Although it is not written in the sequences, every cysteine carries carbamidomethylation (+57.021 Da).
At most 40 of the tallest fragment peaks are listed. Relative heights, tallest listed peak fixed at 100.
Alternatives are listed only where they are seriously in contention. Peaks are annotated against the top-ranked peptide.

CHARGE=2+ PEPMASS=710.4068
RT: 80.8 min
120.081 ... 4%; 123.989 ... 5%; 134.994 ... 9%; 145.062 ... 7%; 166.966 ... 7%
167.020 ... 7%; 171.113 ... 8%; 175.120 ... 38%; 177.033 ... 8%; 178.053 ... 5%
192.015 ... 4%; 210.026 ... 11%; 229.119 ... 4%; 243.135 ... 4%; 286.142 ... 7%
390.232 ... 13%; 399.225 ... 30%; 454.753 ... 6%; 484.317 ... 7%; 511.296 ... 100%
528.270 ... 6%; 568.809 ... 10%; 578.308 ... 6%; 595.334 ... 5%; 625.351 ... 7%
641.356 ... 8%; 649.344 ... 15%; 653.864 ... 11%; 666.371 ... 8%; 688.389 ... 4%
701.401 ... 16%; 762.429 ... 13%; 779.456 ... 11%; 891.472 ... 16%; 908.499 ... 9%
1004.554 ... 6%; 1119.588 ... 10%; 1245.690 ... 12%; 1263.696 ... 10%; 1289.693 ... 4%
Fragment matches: 175.120 -> y(1); 595.334 -> y(4); 666.371 -> y(5); 779.456 -> y(6); 390.232 -> y(6)²⁺; 908.499 -> y(7); 454.753 -> y(7)²⁺; 511.296 -> y(8)²⁺; 568.809 -> y(9)²⁺; 625.351 -> y(10)²⁺; 653.864 -> y(11)²⁺; 171.113 -> b(2); 399.225 -> b(4); 641.356 -> b(6); 1245.690 -> b(11); 578.308 -> y(4)-NH3; 649.344 -> y(5)-NH3; 762.429 -> y(6)-NH3; 891.472 -> y(7)-NH3; 1004.554 -> y(8)-NH3; 1119.588 -> y(9)-NH3; 1289.693 -> y(11)-NH3; 701.401 -> precursor-H2O²⁺; 229.119 -> internal LD; 243.135 -> internal IE; 286.142 -> internal GLD
Call: LGLDIEIATYRR 99%
PTMs: none
Molecular formula: C63H106N18O19
Calculated mass: 1418.7882 Da
Precursor mass error: +7.7 ppm
Order not fixed by the main ion series: T9-R11

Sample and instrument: The origin of the sample is Homo sapiens. Conditions of this sample: strain: HEK293; material: cells; method: affinity purification LC-MS/MS, Q Exactive; treatment: GST control bait. The peptides result from digestion with trypsin. The peptide ions were fragmented by HCD.